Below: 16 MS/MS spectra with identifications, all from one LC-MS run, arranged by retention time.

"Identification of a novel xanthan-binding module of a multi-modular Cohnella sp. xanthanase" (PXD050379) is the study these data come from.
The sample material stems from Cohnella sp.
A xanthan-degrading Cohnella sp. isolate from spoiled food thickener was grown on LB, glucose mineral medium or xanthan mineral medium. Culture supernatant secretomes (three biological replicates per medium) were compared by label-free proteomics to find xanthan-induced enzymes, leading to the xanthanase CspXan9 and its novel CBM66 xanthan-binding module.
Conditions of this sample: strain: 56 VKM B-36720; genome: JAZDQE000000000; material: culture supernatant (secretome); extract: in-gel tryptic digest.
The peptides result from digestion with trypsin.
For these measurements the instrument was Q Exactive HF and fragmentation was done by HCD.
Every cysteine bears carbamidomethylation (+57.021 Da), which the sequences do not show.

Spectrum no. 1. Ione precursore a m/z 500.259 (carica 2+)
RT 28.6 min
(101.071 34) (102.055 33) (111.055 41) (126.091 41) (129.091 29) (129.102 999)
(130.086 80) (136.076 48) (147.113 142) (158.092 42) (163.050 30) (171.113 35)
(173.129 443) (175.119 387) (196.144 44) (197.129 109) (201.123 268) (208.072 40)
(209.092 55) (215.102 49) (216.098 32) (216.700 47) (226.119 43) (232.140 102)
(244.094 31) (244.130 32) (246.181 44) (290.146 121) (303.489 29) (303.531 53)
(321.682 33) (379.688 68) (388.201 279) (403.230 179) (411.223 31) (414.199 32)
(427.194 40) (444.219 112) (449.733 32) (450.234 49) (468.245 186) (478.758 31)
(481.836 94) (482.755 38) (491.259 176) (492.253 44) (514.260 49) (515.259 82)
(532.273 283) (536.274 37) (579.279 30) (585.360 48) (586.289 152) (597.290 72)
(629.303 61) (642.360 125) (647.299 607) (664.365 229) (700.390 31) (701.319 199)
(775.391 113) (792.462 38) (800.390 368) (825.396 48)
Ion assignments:
y1 +R: 175.119
y2 +D: 290.146
y3 +I: 403.230
y4 +E: 532.273
y5 +D: 647.299
y6 +K: 775.391
y6^2: 388.201
b4: 468.245
b5 +E: 597.290
b7 +ID: 825.396
y1-NH3: 158.092
y4-H2O: 514.260
y6-NH3^2: 379.688
b4-H2O: 450.234
b5-H2O: 579.279
a2: 197.129
prec-H2O^2: 491.259
immonium Q: 101.071
immonium E: 102.055
Peptide: (pyro)-QLKDEIDR
Match confidence: 99%
PTMs: cyclisation to pyroglutamate on the N-terminus | Formula: C42H70N12O16 | Order taken from the database: Q1-L2

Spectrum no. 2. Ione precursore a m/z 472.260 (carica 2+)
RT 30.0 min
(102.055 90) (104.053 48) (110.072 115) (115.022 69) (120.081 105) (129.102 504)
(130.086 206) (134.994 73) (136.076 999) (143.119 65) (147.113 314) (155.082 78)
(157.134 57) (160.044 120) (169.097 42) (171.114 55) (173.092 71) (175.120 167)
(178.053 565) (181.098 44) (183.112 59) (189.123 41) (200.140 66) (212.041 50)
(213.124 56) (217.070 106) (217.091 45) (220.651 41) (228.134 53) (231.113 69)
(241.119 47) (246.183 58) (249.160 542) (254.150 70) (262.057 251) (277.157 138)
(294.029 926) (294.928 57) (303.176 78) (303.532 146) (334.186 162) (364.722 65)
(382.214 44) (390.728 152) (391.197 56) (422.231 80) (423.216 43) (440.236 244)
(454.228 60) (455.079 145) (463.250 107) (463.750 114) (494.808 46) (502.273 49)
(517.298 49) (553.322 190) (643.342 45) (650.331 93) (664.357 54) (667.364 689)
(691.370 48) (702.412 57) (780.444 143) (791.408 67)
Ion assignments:
y1 +R: 175.120
y2 +Q: 303.176
y3 +H: 440.236
y4 +L: 553.322
y5 +N: 667.364
y5^2: 334.186
y6 +L: 780.444
y6^2: 390.728
b2 +YL: 277.157
b3 +N: 391.197
y3-NH3: 423.216
y5-NH3: 650.331
y6-NH3^2: 382.214
a2: 249.160
prec-H2O^2: 463.250
prec-NH3^2: 463.750
int(LN-CO): 200.140
int(LN): 228.134
immonium H: 110.072
immonium Y: 136.076
Peptide: YLNLHQR
Match confidence: 99%
PTMs: none | Formula: C42H66N14O11 | Order taken from the database: none

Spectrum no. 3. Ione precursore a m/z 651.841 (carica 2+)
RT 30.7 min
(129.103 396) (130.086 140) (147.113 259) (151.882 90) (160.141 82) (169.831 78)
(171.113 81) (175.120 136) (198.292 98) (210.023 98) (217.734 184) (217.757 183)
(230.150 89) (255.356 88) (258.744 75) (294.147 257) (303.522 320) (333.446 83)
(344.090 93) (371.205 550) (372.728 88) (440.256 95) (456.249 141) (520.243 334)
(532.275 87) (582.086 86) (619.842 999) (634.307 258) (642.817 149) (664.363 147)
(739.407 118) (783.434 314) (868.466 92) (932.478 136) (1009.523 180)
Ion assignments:
y1 +K: 147.113
y2 +M(ox): 294.147
y4 +PE: 520.243
y8: 932.478
b3 +RVD: 371.205
b7: 783.434
b9 +PE: 1009.523
y1-H2O: 129.103
y1-NH3: 130.086
y2-CH4SO: 230.150
y4-CH4SO: 456.249
prec-CH4SO^2: 619.842
Peptide: RVDPTLTPEM(ox)K
Match confidence: 90%
PTMs: oxidation on M10 | Formula: C55H95N15O19S | Order taken from the database: R1-D3, P4-T7, P8-E9

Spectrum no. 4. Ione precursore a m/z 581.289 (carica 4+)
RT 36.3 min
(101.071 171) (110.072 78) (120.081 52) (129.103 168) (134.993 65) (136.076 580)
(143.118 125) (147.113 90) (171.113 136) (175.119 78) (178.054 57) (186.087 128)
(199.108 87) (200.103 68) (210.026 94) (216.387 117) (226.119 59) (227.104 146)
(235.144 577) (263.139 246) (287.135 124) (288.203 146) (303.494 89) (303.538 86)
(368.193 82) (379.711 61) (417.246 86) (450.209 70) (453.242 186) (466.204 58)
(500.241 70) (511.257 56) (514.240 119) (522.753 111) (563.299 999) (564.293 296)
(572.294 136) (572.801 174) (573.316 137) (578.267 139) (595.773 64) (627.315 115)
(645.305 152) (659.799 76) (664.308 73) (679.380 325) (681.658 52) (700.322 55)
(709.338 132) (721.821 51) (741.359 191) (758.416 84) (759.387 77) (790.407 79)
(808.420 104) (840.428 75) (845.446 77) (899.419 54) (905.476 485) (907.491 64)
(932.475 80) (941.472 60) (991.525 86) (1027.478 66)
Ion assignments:
y1 +R: 175.119
y2 +L: 288.203
y3 +E: 417.246
y5 +VY: 679.380
y6 +E: 808.420
y7 +P: 905.476
y7^2: 453.242
b2 +VY: 263.139
b12^2: 645.305
b13^2 +Q: 709.338
y6-H2O: 790.407
y9-H2O^2: 572.294
a2: 235.144
int(AGA): 200.103
int(HPHQ): 500.241
immonium Q: 101.071
immonium H: 110.072
immonium Y: 136.076
Peptide: VYAGAEHPHQAQQPEVYELR
Match confidence: 90%
PTMs: none | Formula: C103H152N30O32 | Order taken from the database: V1-Y2, A3-Q12, V16-Y17

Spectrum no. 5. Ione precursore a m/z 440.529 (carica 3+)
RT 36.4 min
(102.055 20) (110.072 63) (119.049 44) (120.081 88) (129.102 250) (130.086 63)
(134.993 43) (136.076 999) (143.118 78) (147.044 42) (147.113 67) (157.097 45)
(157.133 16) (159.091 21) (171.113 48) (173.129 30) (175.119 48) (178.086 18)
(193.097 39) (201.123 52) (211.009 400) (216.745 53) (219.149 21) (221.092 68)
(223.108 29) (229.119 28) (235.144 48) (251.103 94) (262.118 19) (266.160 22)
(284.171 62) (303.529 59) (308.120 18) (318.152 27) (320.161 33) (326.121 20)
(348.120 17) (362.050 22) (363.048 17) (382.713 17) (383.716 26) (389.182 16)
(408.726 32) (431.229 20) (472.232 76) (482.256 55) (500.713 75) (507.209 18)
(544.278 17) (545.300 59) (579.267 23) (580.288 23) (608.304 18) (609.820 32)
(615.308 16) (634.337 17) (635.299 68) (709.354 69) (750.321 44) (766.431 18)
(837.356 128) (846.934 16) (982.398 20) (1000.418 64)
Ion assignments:
y1 +K: 147.113
y2 +H: 284.171
y4 +GM: 472.232
y5 +Y: 635.299
y5^2: 318.152
y6 +D: 750.321
y7 +S: 837.356
y8 +Y: 1000.418
y8^2: 500.713
b2 +YG: 221.092
b3 +V: 320.161
y1-H2O: 129.102
y1-NH3: 130.086
y2-H2O: 266.160
y8-H2O: 982.398
a2: 193.097
int(GV): 157.097
int(YS-CO): 223.108
int(YS): 251.103
immonium H: 110.072
immonium Y: 136.076
Peptide: YGVYSDYGMHK
Match confidence: 99%
PTMs: none | Formula: C60H82N14O18S | Order taken from the database: Y1-G2, G8-M9

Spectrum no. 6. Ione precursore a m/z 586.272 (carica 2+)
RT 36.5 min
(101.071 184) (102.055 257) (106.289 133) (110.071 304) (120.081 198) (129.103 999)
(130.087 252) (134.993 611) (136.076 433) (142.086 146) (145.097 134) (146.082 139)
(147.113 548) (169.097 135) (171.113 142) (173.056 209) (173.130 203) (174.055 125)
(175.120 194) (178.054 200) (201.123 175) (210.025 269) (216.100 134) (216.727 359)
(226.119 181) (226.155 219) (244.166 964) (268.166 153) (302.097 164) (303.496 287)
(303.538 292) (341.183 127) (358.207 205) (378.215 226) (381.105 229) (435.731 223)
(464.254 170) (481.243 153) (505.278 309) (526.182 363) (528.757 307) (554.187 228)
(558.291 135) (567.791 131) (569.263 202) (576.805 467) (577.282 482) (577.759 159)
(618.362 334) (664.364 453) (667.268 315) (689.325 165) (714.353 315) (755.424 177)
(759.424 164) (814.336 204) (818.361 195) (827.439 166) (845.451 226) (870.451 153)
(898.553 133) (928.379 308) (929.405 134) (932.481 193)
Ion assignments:
y1 +K: 147.113
y2 +P: 244.166
y3 +N: 358.207
y4 +F: 505.278
y5 +L: 618.362
y6 +H: 755.424
y6^2: 378.215
y7 +D: 870.451
y7^2: 435.731
y9^2 +GE: 528.757
b2 +DG: 173.056
b3 +E: 302.097
b5 +DH: 554.187
b6 +L: 667.268
b7 +F: 814.336
b8 +N: 928.379
y1-H2O: 129.103
y1-NH3: 130.087
y2-H2O: 226.155
y3-NH3: 341.183
prec-NH3^2: 577.759
immonium E: 102.055
immonium H: 110.071
immonium F: 120.081
Peptide: DGEDHLFNPK
Match confidence: 99%
PTMs: none | Formula: C51H74N14O18 | Order taken from the database: none

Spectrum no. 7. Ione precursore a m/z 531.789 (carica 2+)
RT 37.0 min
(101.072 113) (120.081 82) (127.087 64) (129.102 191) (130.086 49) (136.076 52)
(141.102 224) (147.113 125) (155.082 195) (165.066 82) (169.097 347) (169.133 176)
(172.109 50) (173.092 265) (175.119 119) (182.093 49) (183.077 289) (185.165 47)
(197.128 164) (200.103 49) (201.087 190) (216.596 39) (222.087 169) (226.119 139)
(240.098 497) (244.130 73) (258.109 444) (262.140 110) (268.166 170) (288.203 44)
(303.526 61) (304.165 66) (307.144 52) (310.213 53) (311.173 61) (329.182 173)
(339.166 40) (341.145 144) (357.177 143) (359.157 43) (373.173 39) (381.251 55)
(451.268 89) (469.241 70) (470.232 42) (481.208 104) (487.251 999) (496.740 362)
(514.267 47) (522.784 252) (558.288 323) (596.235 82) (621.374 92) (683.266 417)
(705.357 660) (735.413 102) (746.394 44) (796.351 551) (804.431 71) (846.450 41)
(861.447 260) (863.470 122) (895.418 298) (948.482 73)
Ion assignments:
y1 +R: 175.119
y2 +I: 288.203
y3 +Y: 451.268
y5 +GL: 621.374
y6 +N: 735.413
y7 +Q: 863.470
b2 +QA: 200.103
y7-NH3: 846.450
b2-H2O: 182.093
b2-NH3: 183.077
b5-H2O: 481.208
a1: 101.072
a2: 172.109
prec-H2O^2: 522.784
immonium Y: 136.076
Peptide: QAQNGLYIR
Match confidence: 90%
PTMs: none | Formula: C46H75N15O14 | Order taken from the database: Q1-A2, G5-L6

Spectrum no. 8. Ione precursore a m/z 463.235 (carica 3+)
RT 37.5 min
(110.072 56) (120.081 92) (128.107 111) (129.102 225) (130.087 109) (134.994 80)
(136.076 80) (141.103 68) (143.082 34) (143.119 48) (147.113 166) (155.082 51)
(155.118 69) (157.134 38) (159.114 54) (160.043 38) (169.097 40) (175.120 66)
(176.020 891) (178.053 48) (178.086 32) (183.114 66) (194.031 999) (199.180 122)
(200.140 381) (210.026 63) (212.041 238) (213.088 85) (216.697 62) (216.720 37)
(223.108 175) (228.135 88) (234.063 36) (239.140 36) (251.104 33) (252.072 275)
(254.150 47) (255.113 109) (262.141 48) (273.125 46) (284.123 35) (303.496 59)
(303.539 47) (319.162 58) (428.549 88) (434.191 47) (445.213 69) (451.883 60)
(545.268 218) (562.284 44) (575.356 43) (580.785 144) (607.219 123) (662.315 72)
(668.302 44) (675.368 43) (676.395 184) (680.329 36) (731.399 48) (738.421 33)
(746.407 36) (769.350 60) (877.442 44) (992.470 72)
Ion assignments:
y1 +K: 147.113
y2 +D: 262.141
y3 +G: 319.162
y4 +D: 434.191
y5 +K: 562.284
y6 +L: 675.368
y7 +A: 746.407
y8 +M: 877.442
y9 +D: 992.470
y10^2 +P: 545.268
y11^2 +A: 580.785
b2 +NI: 228.135
y1-H2O: 129.102
y1-NH3: 130.087
a2: 200.140
int(APD): 284.123
Peptide: NIAPDMALKDGDK
Match confidence: 99%
PTMs: none | Formula: C58H98N16O21S | Order taken from the database: N1-I2

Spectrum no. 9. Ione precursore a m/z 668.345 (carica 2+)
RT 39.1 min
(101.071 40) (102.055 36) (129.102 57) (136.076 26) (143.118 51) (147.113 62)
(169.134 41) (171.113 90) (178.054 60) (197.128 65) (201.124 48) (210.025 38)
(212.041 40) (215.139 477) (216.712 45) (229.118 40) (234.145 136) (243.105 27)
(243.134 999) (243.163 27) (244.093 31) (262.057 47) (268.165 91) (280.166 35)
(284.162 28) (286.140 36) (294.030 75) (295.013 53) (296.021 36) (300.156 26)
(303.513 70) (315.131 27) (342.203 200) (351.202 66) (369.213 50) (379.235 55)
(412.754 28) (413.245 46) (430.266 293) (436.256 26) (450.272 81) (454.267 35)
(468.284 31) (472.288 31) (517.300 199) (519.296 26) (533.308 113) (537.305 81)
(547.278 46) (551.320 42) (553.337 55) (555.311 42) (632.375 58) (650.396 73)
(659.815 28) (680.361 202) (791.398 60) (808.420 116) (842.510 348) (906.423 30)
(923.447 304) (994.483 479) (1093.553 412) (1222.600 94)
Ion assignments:
y1 +K: 147.113
y2 +S: 234.145
y4 +PV: 430.266
y5 +S: 517.300
y6 +Y: 680.361
y7 +Q: 808.420
y8 +D: 923.447
y9 +A: 994.483
y10 +V: 1093.553
y10^2: 547.278
y11 +E: 1222.600
b2 +IE: 243.134
b3 +V: 342.203
b8: 906.423
y1-H2O: 129.102
y7-NH3: 791.398
a2: 215.139
int(VA-CO): 143.118
int(PV-CO): 169.134
int(VA): 171.113
int(PV): 197.128
int(EV-CO): 201.124
int(EV): 229.118
int(DQ): 244.093
int(SPV): 284.162
int(VAD): 286.140
int(EVA): 300.156
int(ADQ): 315.131
immonium Q: 101.071
immonium E: 102.055
immonium Y: 136.076
Peptide: IEVADQYSPVSK
Match confidence: 99%
PTMs: none | Formula: C59H94N14O21 | Order taken from the database: P9-V10

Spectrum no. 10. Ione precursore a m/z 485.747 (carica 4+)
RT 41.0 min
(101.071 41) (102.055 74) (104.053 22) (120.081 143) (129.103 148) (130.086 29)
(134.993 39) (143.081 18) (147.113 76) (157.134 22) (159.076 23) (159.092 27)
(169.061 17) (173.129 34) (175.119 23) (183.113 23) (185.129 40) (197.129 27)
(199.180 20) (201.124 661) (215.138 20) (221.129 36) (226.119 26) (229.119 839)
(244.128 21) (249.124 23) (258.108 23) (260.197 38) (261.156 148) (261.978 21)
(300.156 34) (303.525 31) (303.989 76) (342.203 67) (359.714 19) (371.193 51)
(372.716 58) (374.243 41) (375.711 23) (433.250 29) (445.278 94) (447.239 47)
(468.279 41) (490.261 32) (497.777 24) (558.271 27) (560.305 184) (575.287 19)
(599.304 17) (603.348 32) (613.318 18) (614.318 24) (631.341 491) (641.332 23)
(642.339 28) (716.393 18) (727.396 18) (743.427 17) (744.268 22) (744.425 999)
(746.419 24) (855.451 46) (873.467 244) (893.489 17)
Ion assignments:
y1 +K: 147.113
y2 +N: 261.156
y3 +W: 447.239
b2^2 +KK: 129.103
b6: 746.419
b7 +F: 893.489
b8^2 +T: 497.777
y1-NH3: 130.086
y2-NH3: 244.128
y4-NH3: 558.271
immonium Q: 101.071
immonium E: 102.055
immonium F: 120.081
immonium W: 159.092
Peptide: KKFENVFTQNEQWNK
Match confidence: 90%
PTMs: none | Formula: C88H130N24O26 | Order taken from the database: F3-V6, Q9-Q12

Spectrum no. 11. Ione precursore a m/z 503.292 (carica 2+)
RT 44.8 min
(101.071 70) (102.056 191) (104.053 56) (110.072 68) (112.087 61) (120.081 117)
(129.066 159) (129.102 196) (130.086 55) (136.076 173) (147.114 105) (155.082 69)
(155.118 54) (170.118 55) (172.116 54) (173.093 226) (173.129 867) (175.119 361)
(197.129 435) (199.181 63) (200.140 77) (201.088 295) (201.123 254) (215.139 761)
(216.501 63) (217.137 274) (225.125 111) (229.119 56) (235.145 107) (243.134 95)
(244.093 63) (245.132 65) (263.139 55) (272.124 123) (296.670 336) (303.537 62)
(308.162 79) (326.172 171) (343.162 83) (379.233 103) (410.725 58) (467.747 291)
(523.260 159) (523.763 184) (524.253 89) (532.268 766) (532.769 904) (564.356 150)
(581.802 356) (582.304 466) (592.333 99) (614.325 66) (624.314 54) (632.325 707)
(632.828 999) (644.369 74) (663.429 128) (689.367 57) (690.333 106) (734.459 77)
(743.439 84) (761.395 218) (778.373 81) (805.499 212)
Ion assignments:
y1 +R: 175.119
y4 +IIY: 564.356
y5 +V: 663.429
y6 +A: 734.459
y7 +A: 805.499
b2 +AE: 201.088
b3 +A: 272.124
b4 +A: 343.162
a2: 173.093
immonium E: 102.056
immonium R-NH3: 112.087
immonium Y: 136.076
Peptide: AEAAVIIYR
Match confidence: 90%
PTMs: none | Formula: C46H76N12O13 | Order taken from the database: A1-E2, I6-Y8

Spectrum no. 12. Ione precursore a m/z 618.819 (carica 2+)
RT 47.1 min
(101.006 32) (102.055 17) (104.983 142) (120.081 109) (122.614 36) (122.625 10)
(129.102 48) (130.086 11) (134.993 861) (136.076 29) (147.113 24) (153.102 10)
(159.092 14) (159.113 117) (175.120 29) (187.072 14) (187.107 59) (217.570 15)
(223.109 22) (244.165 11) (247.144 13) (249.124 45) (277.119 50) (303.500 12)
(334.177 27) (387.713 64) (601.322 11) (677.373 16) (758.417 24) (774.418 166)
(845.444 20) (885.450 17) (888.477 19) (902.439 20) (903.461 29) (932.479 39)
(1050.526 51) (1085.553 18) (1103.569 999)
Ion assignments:
y1 +K: 147.113
y7: 774.418
y7^2: 387.713
y8 +E: 903.461
y9 +F: 1050.526
b2 +SV: 187.107
b3 +F: 334.177
y1-H2O: 129.102
y1-NH3: 130.086
y8-H2O: 885.450
a2: 159.113
immonium E: 102.055
immonium F: 120.081
Peptide: SVFEPMQTGIK
Match confidence: 99%
PTMs: none | Formula: C55H89N13O17S | Order taken from the database: S1-V2, P5-I10

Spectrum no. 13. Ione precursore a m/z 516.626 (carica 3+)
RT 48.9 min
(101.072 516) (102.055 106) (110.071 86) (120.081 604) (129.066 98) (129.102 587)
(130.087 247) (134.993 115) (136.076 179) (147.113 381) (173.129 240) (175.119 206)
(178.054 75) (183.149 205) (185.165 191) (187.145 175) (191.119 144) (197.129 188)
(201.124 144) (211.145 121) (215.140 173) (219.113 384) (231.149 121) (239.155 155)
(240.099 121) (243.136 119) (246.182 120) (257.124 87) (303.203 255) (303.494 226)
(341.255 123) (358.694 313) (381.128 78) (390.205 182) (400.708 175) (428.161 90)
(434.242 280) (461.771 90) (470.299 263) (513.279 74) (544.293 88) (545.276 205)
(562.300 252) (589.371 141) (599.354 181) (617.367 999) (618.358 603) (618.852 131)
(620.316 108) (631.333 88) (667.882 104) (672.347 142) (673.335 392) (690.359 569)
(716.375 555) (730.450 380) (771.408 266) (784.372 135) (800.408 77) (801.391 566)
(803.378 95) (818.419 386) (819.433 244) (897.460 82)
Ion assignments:
y1 +K: 147.113
y2 +V: 246.182
y3 +G: 303.203
y4 +M: 434.242
y5 +Q: 562.300
y6 +Q: 690.359
y7 +Q: 818.419
b3 +KVI: 341.255
b4 +E: 470.299
b5 +F: 617.367
b6 +L: 730.450
y1-H2O: 129.102
y1-NH3: 130.087
y5-NH3: 545.276
y6-NH3: 673.335
y7-NH3: 801.391
b2-NH3: 211.145
b5-H2O: 599.354
a5: 589.371
int(IE-CO): 215.140
int(IE): 243.136
int(QQ): 257.124
int(IEF): 390.205
immonium Q: 101.072
immonium E: 102.055
immonium F: 120.081
Peptide: KVIEFLQQQMGVK
Match confidence: 99%
PTMs: none | Formula: C70H118N18O19S | Order taken from the database: K1-I3

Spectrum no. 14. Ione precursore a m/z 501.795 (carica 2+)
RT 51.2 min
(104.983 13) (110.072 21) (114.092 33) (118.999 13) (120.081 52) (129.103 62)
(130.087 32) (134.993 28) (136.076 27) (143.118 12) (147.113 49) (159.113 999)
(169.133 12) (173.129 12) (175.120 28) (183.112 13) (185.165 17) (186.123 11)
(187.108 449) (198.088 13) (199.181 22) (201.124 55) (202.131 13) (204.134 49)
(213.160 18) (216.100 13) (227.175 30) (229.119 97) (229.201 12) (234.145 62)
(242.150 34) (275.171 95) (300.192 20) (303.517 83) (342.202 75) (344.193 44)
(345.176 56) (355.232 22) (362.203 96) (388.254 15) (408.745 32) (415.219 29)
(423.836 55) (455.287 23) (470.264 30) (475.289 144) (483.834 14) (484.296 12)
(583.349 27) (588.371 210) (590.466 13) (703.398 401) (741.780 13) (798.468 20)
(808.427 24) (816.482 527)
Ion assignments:
y1 +K: 147.113
y2 +S: 234.145
y3 +Q: 362.203
y4 +L: 475.289
y5 +I: 588.371
y6 +D: 703.398
y7 +I: 816.482
y7^2: 408.745
b2 +SV: 187.108
b3 +I: 300.192
b4 +D: 415.219
y1-H2O: 129.103
y1-NH3: 130.087
y3-H2O: 344.193
y3-NH3: 345.176
y7-H2O: 798.468
a2: 159.113
int(VI-CO): 185.165
int(IL-CO): 199.181
int(ID-CO): 201.124
int(VI): 213.160
int(IL): 227.175
int(ID): 229.119
int(LQ): 242.150
int(IDI): 342.202
int(ILQ): 355.232
int(IDIL): 455.287
int(DILQ): 470.264
Peptide: SVIDILQSK
Match confidence: 99%
PTMs: none | Formula: C44H79N11O15 | Order taken from the database: S1-V2

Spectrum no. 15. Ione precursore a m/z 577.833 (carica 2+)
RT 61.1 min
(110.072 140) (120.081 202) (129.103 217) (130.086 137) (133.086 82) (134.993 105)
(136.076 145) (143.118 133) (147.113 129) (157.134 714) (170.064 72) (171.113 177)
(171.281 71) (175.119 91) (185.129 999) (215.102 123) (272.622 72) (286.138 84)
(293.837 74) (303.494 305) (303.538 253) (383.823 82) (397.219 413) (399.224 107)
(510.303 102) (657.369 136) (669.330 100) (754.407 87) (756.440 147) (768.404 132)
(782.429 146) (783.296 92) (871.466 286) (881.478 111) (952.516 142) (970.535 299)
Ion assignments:
y4: 397.219
y5 +L: 510.303
y6 +F: 657.369
y7 +V: 756.440
y8 +D: 871.466
y9 +V: 970.535
b2 +LA: 185.129
b4 +VD: 399.224
b9: 952.516
a2: 157.134
int(AV-CO): 143.118
int(AV): 171.113
int(VD): 215.102
int(AVD): 286.138
immonium H: 110.072
immonium F: 120.081
Peptide: LAVDVFLHGIA
Match confidence: 99%
PTMs: none | Formula: C55H87N13O14 | Order taken from the database: L1-A2, H8-G9, I10-A11

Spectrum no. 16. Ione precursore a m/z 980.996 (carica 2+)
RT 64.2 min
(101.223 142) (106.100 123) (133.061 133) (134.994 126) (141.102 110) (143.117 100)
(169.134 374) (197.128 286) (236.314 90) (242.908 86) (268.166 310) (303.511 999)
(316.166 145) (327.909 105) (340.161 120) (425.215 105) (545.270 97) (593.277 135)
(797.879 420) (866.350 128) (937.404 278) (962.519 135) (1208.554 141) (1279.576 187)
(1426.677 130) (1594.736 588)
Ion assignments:
y3 +SYR: 425.215
y7: 937.404
y10 +SAL: 1208.554
y11 +A: 1279.576
y12 +F: 1426.677
y14 +PA: 1594.736
y14^2: 797.879
b3 +GIP: 268.166
a2: 143.117
int(PV-CO): 169.134
int(PV): 197.128
int(PAF): 316.166
int(PAFASA): 545.270
Peptide: GIPVPAFASALAYYDSYR
Match confidence: 90%
PTMs: none | Formula: C93H133N21O26 | Order taken from the database: G1-P3, P5-A6, S9-L11, A12-D15, S16-R18